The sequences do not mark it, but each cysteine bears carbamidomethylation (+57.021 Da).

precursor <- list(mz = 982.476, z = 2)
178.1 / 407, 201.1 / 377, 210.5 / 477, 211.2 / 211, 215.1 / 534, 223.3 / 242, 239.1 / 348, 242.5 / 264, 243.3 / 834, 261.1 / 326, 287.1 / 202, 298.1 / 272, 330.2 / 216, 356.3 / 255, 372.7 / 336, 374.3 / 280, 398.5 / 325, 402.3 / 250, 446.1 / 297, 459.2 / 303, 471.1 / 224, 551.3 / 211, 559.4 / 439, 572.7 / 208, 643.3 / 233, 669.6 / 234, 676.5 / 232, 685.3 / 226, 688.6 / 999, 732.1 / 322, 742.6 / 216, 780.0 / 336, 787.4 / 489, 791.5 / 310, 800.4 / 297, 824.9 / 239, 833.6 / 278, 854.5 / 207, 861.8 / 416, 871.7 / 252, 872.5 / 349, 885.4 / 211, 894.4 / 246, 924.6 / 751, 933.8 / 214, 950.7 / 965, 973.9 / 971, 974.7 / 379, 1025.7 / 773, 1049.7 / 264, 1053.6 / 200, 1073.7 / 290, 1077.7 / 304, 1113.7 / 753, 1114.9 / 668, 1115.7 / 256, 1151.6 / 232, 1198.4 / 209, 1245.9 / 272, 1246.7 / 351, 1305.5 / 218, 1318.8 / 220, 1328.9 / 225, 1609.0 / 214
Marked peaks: 374.3 -> y4; 559.4 -> y6; 688.6 -> y7; 787.4 -> y8; 924.6 -> y9; 1025.7 -> y10; 1245.9 -> y12; 1609.0 -> y15; 861.8 -> y16++; 243.3 -> b2; 356.3 -> b3; 973.9 -> precursor-H2O++
Sequence: EILSEM(+15.99)GYTHVENAGGLK
Confidence in the match: 99%
PTMs: oxidation on M6
Elemental formula: C84H134N22O30S
Theoretical neutral mass: 1962.9357 Da
Intensity explained: 30%
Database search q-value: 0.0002
Measured neutral mass: 1962.937 Da
Residues the ladder does not order: E1-I2, S4-M6, G7-Y8, N13-A14, G15-K18

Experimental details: Enzyme used for proteolysis: trypsin. The fragments were produced by HCD. MS2 resolution: low (0.5 m/z tolerance).